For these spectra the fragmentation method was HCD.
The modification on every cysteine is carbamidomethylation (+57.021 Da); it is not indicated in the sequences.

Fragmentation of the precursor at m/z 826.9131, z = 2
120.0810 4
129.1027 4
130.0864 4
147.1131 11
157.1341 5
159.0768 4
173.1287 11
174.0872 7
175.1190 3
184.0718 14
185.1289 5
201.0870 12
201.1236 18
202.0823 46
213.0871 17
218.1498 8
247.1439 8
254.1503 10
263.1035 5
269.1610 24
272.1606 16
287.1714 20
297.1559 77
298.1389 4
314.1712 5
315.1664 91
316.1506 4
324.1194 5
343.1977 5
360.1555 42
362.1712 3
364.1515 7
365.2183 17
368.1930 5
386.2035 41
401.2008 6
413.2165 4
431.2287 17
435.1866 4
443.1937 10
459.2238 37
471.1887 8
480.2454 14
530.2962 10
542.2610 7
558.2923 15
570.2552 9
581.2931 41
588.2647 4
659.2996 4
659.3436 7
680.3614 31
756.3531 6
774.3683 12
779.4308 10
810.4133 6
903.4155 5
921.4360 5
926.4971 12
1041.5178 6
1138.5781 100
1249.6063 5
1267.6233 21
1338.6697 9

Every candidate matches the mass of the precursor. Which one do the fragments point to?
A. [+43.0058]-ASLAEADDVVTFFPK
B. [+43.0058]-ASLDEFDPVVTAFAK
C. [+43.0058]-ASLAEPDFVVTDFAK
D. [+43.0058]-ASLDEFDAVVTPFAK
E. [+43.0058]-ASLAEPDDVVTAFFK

[+43.0058]-ASLAEPDFVVTDFAK, listed as C. Match counts for b and y ions: 7 for A, 6 for B, 15 for C, 6 for D and 9 for E.

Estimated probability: 99%
Explained peaks: {"1138.58": "y10", "315.17": "b3", "297.16": "b3-H2O", "202.08": "b2", "360.16": "internal-PDF", "581.29": "y5", "386.20": "b4", "459.22": "internal-PDFV", "680.36": "y6", "1267.62": "y11", "287.17": "a3", "201.12": "y2-NH3", "213.09": "internal-PD", "365.22": "y3", "272.16": "internal-SLA", "558.29": "internal-PDFVV", "480.25": "y4", "184.07": "b2-H2O", "926.50": "y8", "201.09": "internal-AE", "147.11": "y1", "779.43": "y7", "254.15": "internal-SLA-H2O", "1338.67": "y12", "247.14": "internal-FV", "218.15": "y2", "364.15": "internal-TDF", "174.09": "a2", "659.34": "internal-PDFVVT", "1041.52": "y9", "401.20": "internal-SLAE", "314.17": "internal-LAE", "368.19": "b4-H2O", "1249.61": "y11-H2O", "263.10": "internal-DF", "185.13": "internal-LA", "157.13": "internal-LA-CO", "435.19": "internal-TDFA", "129.10": "y1-H2O", "316.15": "internal-VTD", "298.14": "internal-AEP", "130.09": "y1-NH3", "120.08": "imm(F)", "362.17": "internal-DFV"}